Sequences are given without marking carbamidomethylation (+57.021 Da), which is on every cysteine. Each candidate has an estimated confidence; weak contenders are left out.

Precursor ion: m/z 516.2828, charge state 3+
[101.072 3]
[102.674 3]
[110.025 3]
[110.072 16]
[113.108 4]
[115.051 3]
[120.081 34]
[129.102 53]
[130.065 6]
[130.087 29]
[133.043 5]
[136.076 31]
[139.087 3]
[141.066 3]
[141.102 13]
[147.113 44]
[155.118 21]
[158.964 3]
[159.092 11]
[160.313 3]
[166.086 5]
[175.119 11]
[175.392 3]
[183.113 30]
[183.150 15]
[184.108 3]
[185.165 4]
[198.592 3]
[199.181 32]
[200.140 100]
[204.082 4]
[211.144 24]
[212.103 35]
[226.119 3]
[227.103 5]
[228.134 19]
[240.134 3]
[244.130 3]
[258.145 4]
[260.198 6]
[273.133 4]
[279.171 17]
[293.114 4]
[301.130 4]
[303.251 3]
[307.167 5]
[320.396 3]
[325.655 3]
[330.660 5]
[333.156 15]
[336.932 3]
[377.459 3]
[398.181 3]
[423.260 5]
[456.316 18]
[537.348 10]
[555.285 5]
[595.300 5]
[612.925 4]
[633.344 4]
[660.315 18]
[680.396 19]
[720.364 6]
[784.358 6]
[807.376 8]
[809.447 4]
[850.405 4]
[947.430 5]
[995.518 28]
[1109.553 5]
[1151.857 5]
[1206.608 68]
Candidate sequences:
* NLIPNWEKEYIK - 99%
Elemental formula: C73H111N17O20 | Theoretical neutral mass: 1545.8191 Da | Backbone bonds with an ion: 9 of 11 | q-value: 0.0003
Assigned peaks: y1-18 at 129.10, y1-17 at 130.09, Y immonium at 136.08, y1 at 147.11, W immonium at 159.09, int. IP-28 at 183.15, int. PN-28 at 184.11, a2 at 200.14, int. IP at 211.14, int. PN at 212.10, b2 at 228.13, int. EK-18 at 240.13, int. EK at 258.15, y2 at 260.20, int. NW-28 at 273.13, int. EY at 293.11, int. NW at 301.13, int. PNW at 398.18, y3 at 423.26, y8(2+) at 555.29, y9-17(2+) at 595.30, y5 at 680.40, int. PNWEKE at 784.36, y6 at 809.45, b7-17 at 850.41, b8 at 995.52, y8 at 1109.55, y9 at 1206.61

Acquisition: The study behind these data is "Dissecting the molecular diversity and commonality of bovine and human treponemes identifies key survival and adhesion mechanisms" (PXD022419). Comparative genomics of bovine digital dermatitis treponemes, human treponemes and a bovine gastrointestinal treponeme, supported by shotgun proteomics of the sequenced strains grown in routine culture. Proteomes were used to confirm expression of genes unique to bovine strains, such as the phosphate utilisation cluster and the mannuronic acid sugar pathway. The sample: organism: Treponema pedis; material: cell pellet. Enzyme: trypsin. Instrument = Q Exactive.